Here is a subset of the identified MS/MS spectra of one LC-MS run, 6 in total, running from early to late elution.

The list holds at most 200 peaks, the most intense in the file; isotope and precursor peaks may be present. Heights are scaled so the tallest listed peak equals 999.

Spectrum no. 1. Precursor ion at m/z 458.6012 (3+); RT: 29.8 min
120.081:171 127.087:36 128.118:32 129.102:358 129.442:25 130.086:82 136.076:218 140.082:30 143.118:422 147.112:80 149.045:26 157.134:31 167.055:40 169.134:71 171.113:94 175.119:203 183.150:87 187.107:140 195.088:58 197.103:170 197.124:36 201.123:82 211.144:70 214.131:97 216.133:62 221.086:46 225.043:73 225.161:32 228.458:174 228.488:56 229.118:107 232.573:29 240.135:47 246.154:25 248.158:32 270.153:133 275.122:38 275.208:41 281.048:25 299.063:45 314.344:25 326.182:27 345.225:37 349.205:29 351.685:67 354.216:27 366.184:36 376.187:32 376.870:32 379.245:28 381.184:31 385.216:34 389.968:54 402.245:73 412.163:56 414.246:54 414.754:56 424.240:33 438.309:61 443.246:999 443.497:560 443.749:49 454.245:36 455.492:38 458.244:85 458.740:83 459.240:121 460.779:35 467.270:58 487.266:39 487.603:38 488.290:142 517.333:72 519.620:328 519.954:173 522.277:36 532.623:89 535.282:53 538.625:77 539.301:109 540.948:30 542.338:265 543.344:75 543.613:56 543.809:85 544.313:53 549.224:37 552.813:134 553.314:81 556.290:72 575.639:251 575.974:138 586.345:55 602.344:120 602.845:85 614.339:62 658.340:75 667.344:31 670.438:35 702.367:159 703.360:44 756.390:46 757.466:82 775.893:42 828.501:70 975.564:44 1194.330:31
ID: GIVEFASKPAARK - 99%
Annotation:
* 143.118 = a2
* 129.102 = y1-H2O
* 542.338 = y5
* 120.081 = Imm-F
* 488.290 = y9 2+
* 552.813 = y10 2+
* 602.344 = y11 2+
* 171.113 = b2
* 602.845 = y11 2+ isotope
* 543.809 = y10-H2O 2+
* 757.466 = y7
* 130.086 = y1-NH3
* 553.314 = y10 2+ isotope
* 147.112 = y1
* 543.344 = y5 isotope
* 828.501 = y8
* 614.339 = b12 2+
* 414.754 = y8 2+
* 544.313 = y10-H2O 2+ isotope
* 240.135 = internal-PAA
* 975.564 = y9
* 670.438 = y6
* 376.187 = internal-VEF

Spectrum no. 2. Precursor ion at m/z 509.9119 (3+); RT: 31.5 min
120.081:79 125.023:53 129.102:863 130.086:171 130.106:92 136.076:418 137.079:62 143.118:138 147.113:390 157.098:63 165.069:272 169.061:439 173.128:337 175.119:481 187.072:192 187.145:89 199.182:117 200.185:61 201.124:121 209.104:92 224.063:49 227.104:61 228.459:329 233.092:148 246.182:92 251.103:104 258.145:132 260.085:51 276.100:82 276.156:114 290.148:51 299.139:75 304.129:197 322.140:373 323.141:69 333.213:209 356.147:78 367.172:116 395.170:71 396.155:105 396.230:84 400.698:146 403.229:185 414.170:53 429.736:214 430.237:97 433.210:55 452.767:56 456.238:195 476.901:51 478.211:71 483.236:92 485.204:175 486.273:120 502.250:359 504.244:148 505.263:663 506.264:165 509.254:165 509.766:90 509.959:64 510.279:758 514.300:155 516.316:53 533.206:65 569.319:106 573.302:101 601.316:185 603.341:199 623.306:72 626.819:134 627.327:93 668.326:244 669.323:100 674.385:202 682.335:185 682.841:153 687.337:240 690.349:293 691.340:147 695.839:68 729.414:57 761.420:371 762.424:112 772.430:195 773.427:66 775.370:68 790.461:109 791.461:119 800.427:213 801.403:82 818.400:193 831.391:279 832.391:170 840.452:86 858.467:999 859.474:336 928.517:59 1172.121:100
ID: M[Oxidation]QGEAHPSASLIDR - 99%
Annotation:
* 858.467 = y8
* 175.119 = y1
* 761.420 = y7
* 859.474 = y8 isotope
* 429.736 = y8 2+
* 674.385 = y6
* 603.341 = y5
* 682.335 = y13-NH3 2+
* 403.229 = y3
* 682.841 = y13-NH3 2+ isotope
* 504.244 = p-NH3 3+
* 626.819 = y12 2+
* 762.424 = y7 isotope
* 430.237 = y8 2+ isotope
* 840.452 = y8-H2O
* 276.100 = b2
* 395.170 = internal-GEAH
* 533.206 = b5
* 516.316 = y4
* 290.148 = y2
Another precursor seems to contribute: RLTDSNLKVPEEK, charge 3, m/z 510.28; its peaks: y1 147.113, y2 276.156, y4 502.250, b5 573.302, y5 601.316, b6 687.337, y6 729.414, b7 800.427, b8 928.517

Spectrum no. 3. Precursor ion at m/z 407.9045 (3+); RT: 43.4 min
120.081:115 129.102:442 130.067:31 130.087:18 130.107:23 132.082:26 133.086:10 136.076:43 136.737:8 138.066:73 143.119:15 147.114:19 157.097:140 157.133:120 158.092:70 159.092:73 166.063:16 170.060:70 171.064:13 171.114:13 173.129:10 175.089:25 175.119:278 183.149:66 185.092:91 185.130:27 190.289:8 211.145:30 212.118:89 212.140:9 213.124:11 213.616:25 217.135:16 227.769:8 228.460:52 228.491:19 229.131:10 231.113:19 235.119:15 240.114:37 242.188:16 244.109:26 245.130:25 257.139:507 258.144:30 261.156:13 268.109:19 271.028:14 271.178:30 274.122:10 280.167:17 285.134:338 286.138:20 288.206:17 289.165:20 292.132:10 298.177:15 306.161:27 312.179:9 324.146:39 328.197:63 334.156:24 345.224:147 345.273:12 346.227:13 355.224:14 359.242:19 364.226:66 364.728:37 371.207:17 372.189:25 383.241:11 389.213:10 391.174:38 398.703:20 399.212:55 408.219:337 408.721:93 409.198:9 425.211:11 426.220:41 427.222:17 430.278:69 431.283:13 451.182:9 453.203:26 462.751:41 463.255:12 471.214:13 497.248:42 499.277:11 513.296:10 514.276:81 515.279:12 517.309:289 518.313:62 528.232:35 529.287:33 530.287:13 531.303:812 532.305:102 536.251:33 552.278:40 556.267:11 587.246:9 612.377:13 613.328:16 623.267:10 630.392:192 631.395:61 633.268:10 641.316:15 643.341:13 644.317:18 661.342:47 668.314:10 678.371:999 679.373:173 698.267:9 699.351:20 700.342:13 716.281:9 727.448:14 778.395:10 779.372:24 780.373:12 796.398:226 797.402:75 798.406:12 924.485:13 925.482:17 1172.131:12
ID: LAIKPFYQNK - 90%
Annotation:
* 129.102 = y1-H2O
* 796.398 = y6
* 157.133 = a2
* 120.081 = Imm-F
* 797.402 = y6 isotope
* 136.076 = Imm-Y
* 462.751 = y7 2+
* 552.278 = y4
* 529.287 = b9-H2O 2+
* 185.130 = b2
* 372.189 = y3-NH3
* 779.372 = y6-NH3
* 130.107 = y1-H2O isotope
* 398.703 = y6 2+
* 699.351 = y5
* 147.114 = y1
* 130.087 = y1-NH3
* 371.207 = y3-H2O
* 261.156 = y2
* 924.485 = y7
* 798.406 = y6 2nd isotope
* 463.255 = y7 2+ isotope
* 780.373 = y6-NH3 isotope
* 389.213 = y3

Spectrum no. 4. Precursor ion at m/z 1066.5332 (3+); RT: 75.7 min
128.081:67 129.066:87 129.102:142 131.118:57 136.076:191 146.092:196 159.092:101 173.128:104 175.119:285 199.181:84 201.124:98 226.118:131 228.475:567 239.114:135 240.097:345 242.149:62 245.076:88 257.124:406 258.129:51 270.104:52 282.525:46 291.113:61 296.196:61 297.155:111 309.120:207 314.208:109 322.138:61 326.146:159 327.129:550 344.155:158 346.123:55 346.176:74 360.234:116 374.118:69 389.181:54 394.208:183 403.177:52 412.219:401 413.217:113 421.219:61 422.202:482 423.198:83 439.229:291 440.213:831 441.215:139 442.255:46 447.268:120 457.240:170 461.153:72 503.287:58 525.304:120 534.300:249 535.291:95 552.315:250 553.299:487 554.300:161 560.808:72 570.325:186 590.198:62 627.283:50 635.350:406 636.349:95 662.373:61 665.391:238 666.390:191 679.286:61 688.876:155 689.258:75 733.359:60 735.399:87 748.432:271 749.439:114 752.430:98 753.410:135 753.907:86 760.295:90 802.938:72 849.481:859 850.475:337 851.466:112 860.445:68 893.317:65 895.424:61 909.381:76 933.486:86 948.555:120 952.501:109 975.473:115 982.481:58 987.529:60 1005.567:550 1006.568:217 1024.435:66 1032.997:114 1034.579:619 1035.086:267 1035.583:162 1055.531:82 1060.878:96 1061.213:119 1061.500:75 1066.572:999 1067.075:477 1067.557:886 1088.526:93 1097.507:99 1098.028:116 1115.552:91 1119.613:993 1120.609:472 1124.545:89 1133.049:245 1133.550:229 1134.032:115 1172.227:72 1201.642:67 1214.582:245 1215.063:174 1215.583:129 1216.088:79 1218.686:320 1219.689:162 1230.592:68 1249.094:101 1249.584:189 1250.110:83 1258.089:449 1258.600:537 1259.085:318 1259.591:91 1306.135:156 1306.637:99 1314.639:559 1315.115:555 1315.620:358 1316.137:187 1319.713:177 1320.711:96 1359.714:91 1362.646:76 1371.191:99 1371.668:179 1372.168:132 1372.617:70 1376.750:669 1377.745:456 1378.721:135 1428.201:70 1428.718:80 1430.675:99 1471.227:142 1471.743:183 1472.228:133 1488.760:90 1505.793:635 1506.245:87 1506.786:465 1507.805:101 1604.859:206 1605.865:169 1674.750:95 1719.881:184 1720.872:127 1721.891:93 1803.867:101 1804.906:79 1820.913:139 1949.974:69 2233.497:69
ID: QQSLILSYAEDETDVEGTVNGVTLTSSGKR - 99%
Annotation:
* 1119.613 = y11
* 849.481 = y8
* 440.213 = b4-NH3
* 1376.750 = y14
* 1505.793 = y15
* 1314.639 = y25 2+
* 1005.567 = y10
* 327.129 = b3-NH3
* 1258.600 = y24 2+ isotope
* 553.299 = b5-NH3
* 1120.609 = y11 isotope
* 1506.786 = y15 isotope
* 1377.745 = y14 isotope
* 1258.089 = y24 2+
* 635.350 = y6
* 257.124 = b2
* 240.097 = b2-NH3
* 1218.686 = y12
* 439.229 = b4-H2O
* 175.119 = y1
* 748.432 = y7
* 552.315 = b5-H2O
* 534.300 = y5
* 1214.582 = y23 2+
* 1133.049 = y22 2+
* 665.391 = b6-H2O
* 1133.550 = y22 2+ isotope
* 1006.568 = y10 isotope
* 1604.859 = y16
* 136.076 = Imm-Y
* 666.390 = b6-H2O isotope
* 1249.584 = y24-NH3 2+
* 570.325 = b5
* 1719.881 = y17
* 1319.713 = y13
* 457.240 = b4
* 1605.865 = y16 isotope
* 1219.689 = y12 isotope
* 554.300 = b5-NH3 isotope
* 326.146 = b3-H2O
* 344.155 = b3
* 1306.135 = y25-NH3 2+
* 688.876 = y14 2+
* 1471.227 = y28 2+
* 441.215 = b4-NH3 isotope
* 1820.913 = y18
* 753.410 = y15 2+
* 239.114 = b2-H2O
* 1720.872 = y17 isotope
* 948.555 = y9
* 447.268 = y4
* 360.234 = y3
* 749.439 = y7 isotope
* 1032.997 = y20 2+
* 314.208 = internal-SLI
* 173.128 = internal-SL-CO
* 1249.094 = y24-H2O 2+
* 1306.637 = y25-NH3 2+ isotope
* 1371.191 = y26 2+
* 1097.507 = y21 2+
* 752.430 = b7-H2O
* 201.124 = internal-SL
* 1320.711 = y13 isotope
* 636.349 = y6 isotope
* 1088.526 = y21-H2O 2+
* 1359.714 = y14-NH3
* 1115.552 = b10-H2O
* 1488.760 = y15-NH3
* 1124.545 = y22-NH3 2+
* 245.076 = internal-ED
* 933.486 = b8
* 753.907 = y15 2+ isotope
* 1362.646 = y26-NH3 2+
* 802.938 = y16 2+
* 461.153 = internal-DETD
* 374.118 = internal-EDE
* 1949.974 = y19
* 860.445 = y17 2+
* 1230.592 = b11-H2O
* 1201.642 = y12-NH3
* 296.196 = internal-SLI-H2O
* 322.138 = internal-SYA
* 987.529 = b9-NH3
* 503.287 = y10 2+
* 346.123 = internal-DET
* 258.129 = b2 isotope

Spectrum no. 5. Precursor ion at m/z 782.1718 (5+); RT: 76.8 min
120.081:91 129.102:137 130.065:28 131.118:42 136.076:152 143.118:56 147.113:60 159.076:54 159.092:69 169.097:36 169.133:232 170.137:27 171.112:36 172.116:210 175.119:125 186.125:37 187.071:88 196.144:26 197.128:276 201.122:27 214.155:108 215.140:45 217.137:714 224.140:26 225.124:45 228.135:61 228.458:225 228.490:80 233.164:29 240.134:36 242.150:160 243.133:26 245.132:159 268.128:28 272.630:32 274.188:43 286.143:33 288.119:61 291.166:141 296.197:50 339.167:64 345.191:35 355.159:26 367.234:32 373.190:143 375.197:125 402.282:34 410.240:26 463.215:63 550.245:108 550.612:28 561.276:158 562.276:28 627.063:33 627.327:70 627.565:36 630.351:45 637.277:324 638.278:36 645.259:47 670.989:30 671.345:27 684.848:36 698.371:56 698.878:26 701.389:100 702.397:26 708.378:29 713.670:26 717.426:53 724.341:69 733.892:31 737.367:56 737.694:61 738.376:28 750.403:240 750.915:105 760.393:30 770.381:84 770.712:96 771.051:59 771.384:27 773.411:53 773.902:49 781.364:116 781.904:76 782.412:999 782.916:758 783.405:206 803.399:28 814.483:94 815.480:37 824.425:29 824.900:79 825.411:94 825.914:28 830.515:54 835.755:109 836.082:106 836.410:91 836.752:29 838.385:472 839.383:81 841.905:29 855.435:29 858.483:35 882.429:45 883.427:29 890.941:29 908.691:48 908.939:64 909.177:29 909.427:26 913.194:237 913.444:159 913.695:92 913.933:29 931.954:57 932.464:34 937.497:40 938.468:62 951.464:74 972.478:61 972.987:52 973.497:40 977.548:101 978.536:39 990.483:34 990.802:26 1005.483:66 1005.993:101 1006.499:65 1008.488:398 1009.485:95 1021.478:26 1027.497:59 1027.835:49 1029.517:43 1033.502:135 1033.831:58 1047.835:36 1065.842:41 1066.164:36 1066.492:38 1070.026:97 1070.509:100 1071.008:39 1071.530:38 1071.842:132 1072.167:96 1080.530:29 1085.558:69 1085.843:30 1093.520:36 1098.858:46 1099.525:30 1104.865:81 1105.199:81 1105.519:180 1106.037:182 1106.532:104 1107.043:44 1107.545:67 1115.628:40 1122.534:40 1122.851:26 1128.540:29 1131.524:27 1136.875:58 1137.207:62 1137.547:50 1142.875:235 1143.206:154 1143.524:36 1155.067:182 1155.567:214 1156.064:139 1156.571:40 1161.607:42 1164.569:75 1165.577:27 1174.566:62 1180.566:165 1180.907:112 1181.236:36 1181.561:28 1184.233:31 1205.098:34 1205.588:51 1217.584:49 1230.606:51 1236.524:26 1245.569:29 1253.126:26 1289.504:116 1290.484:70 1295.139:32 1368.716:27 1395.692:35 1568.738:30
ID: LEKEEEEDDGDLPVVAEFVDERPEEVKQMEAFR - 90%
Annotation:
* 1155.567 = y19 2+ isotope
* 1155.067 = y19 2+
* 1105.519 = y18 2+
* 1156.064 = y19 2+ 2nd isotope
* 175.119 = y1
* 1289.504 = b11
* 835.755 = y21 3+
* 836.082 = y21 3+ isotope
* 1005.993 = y16 2+ isotope
* 1070.026 = y17 2+
* 770.712 = y19 3+ isotope
* 836.410 = y21 3+ 2nd isotope
* 120.081 = Imm-F
* 770.381 = y19 3+
* 824.900 = y13 2+
* 1005.483 = y16 2+
* 1006.499 = y16 2+ 2nd isotope
* 771.051 = y19 3+ 2nd isotope
* 931.954 = y15 2+
* 737.367 = y18 3+
* 645.259 = b11 2+
* 215.140 = a2
* 225.124 = b2-H2O
* 882.429 = y14 2+
* 1156.571 = y19 2+ 3rd isotope
* 1093.520 = y28 3+
* 1395.692 = y24 2+
* 932.464 = y15 2+ isotope
* 760.393 = y12 2+
* 836.752 = y21 3+ 3rd isotope
* 803.399 = y20 3+
* 771.384 = y19 3+ 3rd isotope
* 243.133 = b2
* 1253.126 = y21 2+
* 713.670 = y17 3+

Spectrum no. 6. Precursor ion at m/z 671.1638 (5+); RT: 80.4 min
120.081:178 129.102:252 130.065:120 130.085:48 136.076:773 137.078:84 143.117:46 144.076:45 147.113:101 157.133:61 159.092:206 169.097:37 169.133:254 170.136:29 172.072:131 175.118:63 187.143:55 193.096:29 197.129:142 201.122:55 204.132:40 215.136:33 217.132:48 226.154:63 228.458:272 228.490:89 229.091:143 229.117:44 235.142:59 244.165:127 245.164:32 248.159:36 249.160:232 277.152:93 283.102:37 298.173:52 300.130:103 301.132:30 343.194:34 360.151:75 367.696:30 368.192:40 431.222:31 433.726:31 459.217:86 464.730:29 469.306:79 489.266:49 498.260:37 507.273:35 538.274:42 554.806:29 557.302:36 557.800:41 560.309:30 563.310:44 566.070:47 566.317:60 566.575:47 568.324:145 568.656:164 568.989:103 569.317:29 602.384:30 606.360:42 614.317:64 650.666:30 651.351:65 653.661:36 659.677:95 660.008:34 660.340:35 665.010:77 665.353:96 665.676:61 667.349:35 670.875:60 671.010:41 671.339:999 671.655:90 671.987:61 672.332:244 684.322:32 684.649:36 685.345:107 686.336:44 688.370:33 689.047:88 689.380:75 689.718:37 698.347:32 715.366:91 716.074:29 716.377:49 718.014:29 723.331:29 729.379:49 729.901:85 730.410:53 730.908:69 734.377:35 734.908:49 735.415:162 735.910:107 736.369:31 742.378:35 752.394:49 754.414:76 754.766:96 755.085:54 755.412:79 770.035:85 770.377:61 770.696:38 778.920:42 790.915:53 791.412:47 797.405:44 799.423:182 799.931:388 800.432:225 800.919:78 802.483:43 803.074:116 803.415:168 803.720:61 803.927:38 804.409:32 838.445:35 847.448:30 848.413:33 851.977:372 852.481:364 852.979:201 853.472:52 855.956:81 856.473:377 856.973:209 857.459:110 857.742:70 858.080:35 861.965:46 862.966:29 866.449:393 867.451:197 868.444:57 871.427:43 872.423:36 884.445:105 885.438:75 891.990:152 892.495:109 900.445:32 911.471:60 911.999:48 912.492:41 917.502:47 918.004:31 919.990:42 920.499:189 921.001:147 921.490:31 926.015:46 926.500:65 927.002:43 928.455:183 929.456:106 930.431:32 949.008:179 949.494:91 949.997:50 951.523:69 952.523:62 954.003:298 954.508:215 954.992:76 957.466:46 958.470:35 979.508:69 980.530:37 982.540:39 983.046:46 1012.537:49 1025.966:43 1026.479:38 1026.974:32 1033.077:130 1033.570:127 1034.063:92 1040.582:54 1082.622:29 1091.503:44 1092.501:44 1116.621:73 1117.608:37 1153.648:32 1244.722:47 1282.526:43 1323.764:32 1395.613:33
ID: KQDLEAWGYPVTLQVYHGLLSFTVHPKPK - 90%
Annotation:
* 136.076 = Imm-Y
* 129.102 = y1-H2O
* 159.092 = Imm-W
* 928.455 = b8
* 120.081 = b2-H2O 2+
* 568.324 = y10-H2O 2+
* 1033.077 = y18 2+
* 244.165 = y2
* 1033.570 = y18 2+ isotope
* 685.345 = b6
* 929.456 = b8 isotope
* 147.113 = y1
* 1034.063 = y18 2+ 2nd isotope
* 689.047 = y18 3+
* 137.078 = Imm-Y isotope
* 855.956 = b15-H2O 2+
* 469.306 = y4
* 754.414 = y20 3+
* 689.380 = y18 3+ isotope
* 614.317 = b5
* 226.154 = y2-H2O
* 1040.582 = y9
* 298.173 = internal-PVT
* 130.085 = y1-NH3
* 917.502 = y16-NH3 2+
* 926.015 = y16 2+
* 983.046 = y17 2+ isotope
* 1092.501 = b9 isotope
* 686.336 = b12-NH3 2+
* 1091.503 = b9
* 871.427 = b7
* 606.360 = y5
* 982.540 = y17 2+
* 689.718 = y18 3+ 2nd isotope
* 872.423 = b7 isotope
* 742.378 = b13-H2O 2+
* 667.349 = b6-H2O
* 343.194 = internal-TLQ
* 1153.648 = y10
* 1323.764 = y12
* 918.004 = y16-NH3 2+ isotope
* 464.730 = b8 2+
* 1082.622 = y19 2+

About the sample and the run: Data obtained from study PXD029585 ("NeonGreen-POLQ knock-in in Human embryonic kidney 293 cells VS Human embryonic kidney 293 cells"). The sample comes from Homo sapiens. The proteins had been digested by trypsin. Fragmentation: HCD; instrument: Orbitrap Exploris 480.